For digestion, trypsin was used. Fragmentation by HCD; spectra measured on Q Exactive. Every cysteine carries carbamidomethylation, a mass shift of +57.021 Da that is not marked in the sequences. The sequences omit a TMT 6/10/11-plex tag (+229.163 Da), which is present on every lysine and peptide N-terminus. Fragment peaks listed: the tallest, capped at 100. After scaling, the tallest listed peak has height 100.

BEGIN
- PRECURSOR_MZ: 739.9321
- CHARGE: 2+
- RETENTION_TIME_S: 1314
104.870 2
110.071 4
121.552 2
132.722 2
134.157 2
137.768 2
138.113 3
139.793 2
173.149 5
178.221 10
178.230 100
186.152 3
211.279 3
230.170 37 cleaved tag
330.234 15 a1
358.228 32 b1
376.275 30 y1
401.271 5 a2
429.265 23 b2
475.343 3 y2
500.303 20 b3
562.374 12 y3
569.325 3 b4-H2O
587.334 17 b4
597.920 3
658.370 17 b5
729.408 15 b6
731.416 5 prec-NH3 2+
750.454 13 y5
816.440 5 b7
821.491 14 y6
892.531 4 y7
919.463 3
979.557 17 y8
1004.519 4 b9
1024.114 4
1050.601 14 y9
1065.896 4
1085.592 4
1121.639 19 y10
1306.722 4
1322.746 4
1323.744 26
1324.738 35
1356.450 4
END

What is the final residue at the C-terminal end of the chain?
Lysine (K).

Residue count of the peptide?
Peptide length = 11 residues.

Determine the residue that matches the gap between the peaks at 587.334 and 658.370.
Measured gap 71.036 versus residue mass 71.037: a match to alanine (A).

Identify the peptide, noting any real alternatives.
QAASAASTSVK
Estimated confidence: secure
Also possible: none found

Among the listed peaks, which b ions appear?
b1, b2, b3, b4, b5, b6, b7 and b9.

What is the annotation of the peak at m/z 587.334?
At m/z 587.334: b4, corresponding to the first 4 residues (QAAS), charge 1+.